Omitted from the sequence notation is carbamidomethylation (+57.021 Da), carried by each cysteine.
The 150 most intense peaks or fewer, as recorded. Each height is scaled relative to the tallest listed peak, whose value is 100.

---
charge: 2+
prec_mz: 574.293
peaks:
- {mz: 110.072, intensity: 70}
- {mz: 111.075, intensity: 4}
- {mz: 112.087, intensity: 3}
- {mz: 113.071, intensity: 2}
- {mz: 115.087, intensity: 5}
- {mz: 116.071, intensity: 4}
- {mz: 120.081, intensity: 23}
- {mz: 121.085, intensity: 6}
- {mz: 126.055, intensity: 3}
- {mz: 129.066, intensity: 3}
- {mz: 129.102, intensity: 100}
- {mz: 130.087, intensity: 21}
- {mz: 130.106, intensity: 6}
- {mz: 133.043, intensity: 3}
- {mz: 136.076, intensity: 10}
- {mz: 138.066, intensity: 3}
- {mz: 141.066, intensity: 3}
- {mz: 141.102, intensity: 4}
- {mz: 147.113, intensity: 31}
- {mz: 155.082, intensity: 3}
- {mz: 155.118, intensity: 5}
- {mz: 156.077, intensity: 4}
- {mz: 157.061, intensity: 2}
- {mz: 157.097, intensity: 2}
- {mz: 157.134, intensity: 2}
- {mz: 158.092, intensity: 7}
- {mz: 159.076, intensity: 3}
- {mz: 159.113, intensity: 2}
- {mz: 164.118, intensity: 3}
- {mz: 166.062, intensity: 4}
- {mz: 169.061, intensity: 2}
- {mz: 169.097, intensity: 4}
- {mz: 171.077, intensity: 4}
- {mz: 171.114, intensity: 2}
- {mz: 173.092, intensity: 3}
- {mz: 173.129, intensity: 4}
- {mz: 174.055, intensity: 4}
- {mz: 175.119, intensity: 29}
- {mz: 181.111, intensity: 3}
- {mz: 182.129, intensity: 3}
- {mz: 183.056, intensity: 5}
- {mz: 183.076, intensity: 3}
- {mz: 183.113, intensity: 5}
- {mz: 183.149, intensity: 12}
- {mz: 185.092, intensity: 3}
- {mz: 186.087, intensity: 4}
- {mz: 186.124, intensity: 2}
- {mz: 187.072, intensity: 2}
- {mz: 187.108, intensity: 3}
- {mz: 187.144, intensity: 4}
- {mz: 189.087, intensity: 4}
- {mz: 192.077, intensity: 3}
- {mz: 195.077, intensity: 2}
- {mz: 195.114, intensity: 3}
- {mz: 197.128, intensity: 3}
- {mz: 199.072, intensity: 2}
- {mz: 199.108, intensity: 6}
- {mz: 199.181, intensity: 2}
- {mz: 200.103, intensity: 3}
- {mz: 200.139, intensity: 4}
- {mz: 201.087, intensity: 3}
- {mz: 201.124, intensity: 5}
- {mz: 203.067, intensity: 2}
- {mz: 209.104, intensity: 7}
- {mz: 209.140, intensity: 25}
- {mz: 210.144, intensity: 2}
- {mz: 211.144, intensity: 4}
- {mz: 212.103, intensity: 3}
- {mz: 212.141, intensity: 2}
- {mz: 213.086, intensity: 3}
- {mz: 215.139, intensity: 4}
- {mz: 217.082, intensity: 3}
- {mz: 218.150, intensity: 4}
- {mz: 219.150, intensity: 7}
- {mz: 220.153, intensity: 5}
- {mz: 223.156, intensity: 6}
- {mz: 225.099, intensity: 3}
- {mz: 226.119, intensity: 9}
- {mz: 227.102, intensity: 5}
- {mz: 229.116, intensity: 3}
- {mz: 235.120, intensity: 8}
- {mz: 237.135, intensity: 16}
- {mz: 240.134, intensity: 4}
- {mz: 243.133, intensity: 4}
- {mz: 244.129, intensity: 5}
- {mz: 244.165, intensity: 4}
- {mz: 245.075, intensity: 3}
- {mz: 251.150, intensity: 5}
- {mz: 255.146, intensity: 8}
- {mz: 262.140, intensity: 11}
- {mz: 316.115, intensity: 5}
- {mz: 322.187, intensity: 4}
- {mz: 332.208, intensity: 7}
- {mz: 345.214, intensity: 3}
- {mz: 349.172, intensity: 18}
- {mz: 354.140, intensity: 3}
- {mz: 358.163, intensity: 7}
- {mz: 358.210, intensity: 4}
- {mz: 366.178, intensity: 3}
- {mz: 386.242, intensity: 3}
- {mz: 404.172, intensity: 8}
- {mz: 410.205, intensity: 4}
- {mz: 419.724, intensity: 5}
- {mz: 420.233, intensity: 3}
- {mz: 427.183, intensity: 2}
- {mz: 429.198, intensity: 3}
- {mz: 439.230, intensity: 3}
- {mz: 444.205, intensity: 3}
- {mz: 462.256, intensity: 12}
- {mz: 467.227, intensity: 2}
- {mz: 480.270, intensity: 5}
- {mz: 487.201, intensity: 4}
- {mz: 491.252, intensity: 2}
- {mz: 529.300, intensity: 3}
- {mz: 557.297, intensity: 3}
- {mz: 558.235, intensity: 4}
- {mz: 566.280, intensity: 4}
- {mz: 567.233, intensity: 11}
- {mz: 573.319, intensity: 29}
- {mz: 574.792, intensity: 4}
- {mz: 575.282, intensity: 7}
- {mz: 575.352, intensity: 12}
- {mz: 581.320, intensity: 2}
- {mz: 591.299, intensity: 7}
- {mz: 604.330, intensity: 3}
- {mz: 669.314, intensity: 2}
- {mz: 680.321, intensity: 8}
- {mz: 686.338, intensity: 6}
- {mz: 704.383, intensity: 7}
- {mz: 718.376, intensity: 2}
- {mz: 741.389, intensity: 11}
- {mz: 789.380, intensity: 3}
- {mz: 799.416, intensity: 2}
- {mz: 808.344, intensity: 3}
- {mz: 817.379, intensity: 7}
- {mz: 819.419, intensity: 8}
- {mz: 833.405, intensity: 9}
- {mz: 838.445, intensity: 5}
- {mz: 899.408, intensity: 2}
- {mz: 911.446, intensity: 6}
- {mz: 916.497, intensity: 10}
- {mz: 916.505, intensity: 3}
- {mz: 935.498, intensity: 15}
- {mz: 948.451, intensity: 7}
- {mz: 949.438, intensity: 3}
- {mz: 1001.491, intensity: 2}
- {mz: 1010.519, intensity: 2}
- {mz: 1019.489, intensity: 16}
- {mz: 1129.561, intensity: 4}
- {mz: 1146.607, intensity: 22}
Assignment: KAEDLEISDK
Confidence: near certain, 99%
Mods: none
Bonds covered: 9 of 9
Observed mass: 1146.571 Da
Order not shown by the fragments: none
Assignments: 147.113 y1 | 262.140 y2 | 349.172 y3 | 462.256 y4 | 591.299 y5 | 704.383 y6 | 410.205 y7 2+ | 948.451 y8 | 1019.489 y9 | 200.139 b2 | 444.205 b4 | 557.297 b5 | 686.338 b6 | 799.416 b7 | 129.102 y1-H2O | 130.087 y1-NH3 | 244.129 y2-H2O | 182.129 b2-H2O | 183.113 b2-NH3 | 427.183 b4-NH3 | 669.314 b6-NH3 | 529.300 a5 | 130.106 y1-H2O isotope

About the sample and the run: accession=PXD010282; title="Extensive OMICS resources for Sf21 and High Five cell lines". Species listed for the study: Spodoptera frugiperda and Trichoplusia ni. The peptides come from proteins digested with trypsin. Charge deconvolution was applied to those fragments whose charge was readable.